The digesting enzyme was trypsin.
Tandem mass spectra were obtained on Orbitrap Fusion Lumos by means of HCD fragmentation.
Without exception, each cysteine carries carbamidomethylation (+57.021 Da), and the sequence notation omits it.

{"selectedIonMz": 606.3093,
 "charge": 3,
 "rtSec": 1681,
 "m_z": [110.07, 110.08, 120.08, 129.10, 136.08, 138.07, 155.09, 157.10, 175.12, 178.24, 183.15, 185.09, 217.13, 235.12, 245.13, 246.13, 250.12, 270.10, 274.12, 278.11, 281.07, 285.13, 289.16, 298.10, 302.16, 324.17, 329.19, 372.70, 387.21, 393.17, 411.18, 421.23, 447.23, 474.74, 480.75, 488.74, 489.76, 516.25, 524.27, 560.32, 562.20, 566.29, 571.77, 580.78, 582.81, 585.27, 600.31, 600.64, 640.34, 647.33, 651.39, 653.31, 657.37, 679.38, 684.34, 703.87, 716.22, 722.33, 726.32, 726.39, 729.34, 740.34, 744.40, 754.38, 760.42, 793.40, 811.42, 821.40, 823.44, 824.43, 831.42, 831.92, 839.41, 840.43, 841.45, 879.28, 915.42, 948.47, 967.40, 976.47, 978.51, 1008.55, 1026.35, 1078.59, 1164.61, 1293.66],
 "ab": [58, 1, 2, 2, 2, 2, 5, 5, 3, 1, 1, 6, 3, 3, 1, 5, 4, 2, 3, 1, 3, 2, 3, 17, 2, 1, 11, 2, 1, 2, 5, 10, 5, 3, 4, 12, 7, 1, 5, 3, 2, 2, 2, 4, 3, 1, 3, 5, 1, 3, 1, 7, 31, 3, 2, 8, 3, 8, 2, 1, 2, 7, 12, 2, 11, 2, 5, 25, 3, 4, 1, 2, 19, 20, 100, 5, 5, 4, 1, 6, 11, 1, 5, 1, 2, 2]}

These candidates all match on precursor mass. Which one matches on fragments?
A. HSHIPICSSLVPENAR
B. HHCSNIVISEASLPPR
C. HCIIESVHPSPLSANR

Final answer: C, HCIIESVHPSPLSANR. Matching the b and y ions to the spectrum gives 3 for A, 3 for B and 28 for C.

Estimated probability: 0.99
Peaks accounted for:
  110.07 imm(H)
  157.10 int. PS-CO
  175.12 y1
  185.09 int. PS
  235.12 int. HP
  246.13 int. CI-CO
  270.10 a2
  274.12 int. CI
  289.16 y2
  298.10 b2
  324.17 int. SVH
  329.19 y6²⁺
  372.70 y7²⁺
  387.21 int. CII
  393.17 b3-H2O
  411.18 b3
  421.23 y8²⁺
  447.23 y4
  480.75 y9-H2O²⁺
  488.74 b8²⁺
  489.76 y9²⁺
  516.25 int. CIIE
  524.27 b4
  560.32 y5
  571.77 b10-H2O²⁺
  580.78 b10²⁺
  582.81 y11²⁺
  600.31 prec-H2O³⁺
  600.64 prec-NH3³⁺
  640.34 y6-NH3
  647.33 y12²⁺
  653.31 b5
  657.37 y6
  703.87 y13²⁺
  722.33 b6-H2O
  726.39 y7-H2O
  740.34 b6
  744.40 y7
  760.42 y14²⁺
  811.42 a7
  821.40 b7-H2O
  823.44 y8-H2O
  824.43 y8-NH3
  831.42 y15-H2O²⁺
  831.92 y15-NH3²⁺
  839.41 b7
  840.43 y15²⁺
  841.45 y8
  948.47 a8
  976.47 b8
  978.51 y9
  1164.61 y11
  1293.66 y12